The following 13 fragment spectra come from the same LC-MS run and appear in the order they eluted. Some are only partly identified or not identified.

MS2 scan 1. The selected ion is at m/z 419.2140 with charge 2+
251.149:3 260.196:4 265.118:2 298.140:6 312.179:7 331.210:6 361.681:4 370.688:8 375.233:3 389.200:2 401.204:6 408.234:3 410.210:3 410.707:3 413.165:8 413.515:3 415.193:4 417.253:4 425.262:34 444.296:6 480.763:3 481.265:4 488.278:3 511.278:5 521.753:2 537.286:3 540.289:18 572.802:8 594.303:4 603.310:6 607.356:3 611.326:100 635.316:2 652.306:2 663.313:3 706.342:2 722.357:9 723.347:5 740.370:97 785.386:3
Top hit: none found

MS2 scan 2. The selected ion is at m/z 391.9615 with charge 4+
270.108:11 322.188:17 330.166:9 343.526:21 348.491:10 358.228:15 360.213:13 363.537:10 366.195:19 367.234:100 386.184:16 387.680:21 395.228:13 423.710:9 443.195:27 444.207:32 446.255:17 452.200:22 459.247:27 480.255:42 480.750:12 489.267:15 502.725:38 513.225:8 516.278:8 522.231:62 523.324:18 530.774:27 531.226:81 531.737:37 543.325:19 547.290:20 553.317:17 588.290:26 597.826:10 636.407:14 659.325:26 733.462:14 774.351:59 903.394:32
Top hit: not identified
A peptide near this m/z would explain some peaks: LGTEDAEHFR (3+, m/z 392.19): y2 322.188, y3 459.247, y4 588.290, y5 659.325, y6 774.351, y7 903.394

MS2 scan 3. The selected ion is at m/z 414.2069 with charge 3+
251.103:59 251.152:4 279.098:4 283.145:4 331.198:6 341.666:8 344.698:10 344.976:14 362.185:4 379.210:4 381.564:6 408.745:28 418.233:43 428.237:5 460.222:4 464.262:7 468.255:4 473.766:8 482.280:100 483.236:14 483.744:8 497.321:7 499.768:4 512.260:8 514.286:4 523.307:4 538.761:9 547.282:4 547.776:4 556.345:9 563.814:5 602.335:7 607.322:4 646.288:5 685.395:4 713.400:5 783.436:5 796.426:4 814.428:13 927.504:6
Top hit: FQTAEEFRGR
Est. probability: 0.55
Competing matches: another sequence or form (confidence 0.45)
What each peak is: {"483.236": "y8^2", "538.761": "y9-NH3^2", "547.282": "y9^2"}

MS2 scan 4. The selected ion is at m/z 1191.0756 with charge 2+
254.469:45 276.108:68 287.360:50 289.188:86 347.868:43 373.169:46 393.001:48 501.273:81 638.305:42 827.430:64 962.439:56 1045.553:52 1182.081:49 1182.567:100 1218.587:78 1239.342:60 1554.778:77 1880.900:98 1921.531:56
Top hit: no confident match

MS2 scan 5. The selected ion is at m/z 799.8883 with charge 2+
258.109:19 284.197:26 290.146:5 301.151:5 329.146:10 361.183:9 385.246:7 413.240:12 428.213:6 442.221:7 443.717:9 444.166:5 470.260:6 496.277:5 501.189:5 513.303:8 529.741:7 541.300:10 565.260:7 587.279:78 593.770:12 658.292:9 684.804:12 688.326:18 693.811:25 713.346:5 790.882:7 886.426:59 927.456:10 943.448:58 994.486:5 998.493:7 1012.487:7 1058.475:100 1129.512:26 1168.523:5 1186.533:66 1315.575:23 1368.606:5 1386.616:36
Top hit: not identified
A peptide near this m/z would explain some peaks: LVAEGANGPTTPEADR (2+, m/z 799.39): b3 284.197, y2 290.146, y3 361.183, b4 413.240, b5 470.260, b6 541.300, y5 587.279, y6 688.326, y8 886.426, y9 943.448

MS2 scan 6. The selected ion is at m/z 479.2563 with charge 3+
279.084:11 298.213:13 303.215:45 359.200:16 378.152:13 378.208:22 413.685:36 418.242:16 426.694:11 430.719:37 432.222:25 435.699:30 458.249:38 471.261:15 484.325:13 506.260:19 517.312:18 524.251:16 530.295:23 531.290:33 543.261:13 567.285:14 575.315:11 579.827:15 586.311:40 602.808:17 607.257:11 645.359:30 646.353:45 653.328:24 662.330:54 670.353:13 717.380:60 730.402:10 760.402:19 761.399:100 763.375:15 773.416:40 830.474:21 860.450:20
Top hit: ANKVDAALFSANSK
Est. probability: 0.60
Competing matches: another sequence or form (confidence 0.40)
What each peak is: {"506.260": "y5", "653.328": "y6", "670.353": "b7"}

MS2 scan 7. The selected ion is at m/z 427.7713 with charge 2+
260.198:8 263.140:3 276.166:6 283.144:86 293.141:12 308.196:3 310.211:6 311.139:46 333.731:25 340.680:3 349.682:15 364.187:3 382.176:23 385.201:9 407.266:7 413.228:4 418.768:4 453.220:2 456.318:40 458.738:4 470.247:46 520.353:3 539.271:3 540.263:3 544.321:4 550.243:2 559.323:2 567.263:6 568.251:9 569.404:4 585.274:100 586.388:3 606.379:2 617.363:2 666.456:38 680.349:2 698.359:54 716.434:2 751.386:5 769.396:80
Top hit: STPLPVIK
Est. probability: 0.75
Competing matches: another sequence or form (confidence 0.25)
What each peak is: {"260.198": "y2", "333.731": "y6^2", "418.768": "parent-H2O^2", "456.318": "y4", "569.404": "y5", "666.456": "y6"}

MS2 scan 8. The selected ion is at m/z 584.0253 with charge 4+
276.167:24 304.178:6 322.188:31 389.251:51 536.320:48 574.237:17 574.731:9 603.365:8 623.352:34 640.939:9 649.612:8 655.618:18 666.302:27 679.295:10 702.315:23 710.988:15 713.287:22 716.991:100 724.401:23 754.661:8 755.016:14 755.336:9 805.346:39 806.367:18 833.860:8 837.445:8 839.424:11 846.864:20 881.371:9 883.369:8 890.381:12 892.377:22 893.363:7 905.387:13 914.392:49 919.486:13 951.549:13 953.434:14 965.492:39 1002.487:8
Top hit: unknown

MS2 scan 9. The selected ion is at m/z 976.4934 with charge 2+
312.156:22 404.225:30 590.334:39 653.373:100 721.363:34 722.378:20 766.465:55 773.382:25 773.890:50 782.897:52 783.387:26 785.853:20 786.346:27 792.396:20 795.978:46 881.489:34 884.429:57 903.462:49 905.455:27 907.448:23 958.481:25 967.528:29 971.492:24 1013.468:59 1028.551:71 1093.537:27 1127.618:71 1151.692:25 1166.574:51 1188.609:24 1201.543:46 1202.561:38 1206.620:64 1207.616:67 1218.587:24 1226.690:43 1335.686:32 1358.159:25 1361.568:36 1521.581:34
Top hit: none found

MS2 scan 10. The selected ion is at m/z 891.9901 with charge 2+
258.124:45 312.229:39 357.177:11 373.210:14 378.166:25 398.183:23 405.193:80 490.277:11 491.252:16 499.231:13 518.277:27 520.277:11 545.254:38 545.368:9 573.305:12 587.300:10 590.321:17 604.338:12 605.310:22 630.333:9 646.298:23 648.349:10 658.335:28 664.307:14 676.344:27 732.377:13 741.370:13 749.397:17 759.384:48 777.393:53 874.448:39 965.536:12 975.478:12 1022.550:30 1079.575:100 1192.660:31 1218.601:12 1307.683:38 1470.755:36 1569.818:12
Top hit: unknown

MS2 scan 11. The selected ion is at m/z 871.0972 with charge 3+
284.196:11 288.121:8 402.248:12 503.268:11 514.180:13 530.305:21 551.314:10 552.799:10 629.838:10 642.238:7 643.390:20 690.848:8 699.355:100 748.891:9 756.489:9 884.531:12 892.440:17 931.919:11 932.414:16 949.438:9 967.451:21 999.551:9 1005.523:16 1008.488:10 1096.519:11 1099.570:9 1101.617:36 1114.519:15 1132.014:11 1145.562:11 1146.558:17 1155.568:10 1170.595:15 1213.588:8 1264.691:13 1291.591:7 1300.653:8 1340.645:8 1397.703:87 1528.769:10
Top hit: unknown

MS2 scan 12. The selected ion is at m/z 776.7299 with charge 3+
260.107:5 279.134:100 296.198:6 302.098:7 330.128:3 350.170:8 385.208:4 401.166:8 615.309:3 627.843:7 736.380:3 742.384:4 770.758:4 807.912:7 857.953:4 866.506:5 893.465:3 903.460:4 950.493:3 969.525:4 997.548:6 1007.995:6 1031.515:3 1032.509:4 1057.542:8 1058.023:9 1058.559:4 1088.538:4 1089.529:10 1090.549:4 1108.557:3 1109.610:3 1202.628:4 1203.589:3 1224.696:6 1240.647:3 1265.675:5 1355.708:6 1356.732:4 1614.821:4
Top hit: not identified

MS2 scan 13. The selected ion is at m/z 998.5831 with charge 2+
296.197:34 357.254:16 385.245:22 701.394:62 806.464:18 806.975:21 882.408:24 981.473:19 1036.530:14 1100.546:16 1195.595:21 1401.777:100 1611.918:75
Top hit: VTLAPLPAGTYVLQLVQGR
Est. probability: 0.60
Competing matches: another sequence or form (confidence 0.40)
What each peak is: {"296.197": "b3-H2O", "385.245": "b4", "701.394": "y13^2", "806.464": "y15^2", "1401.777": "y13", "1611.918": "y15"}

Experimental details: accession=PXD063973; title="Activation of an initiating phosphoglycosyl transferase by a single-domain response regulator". The sample was sourced from Myxococcus xanthus DK 1622. Enzyme: trypsin. Peptides were fragmented with HCD and the spectra were recorded on Orbitrap Exploris 480.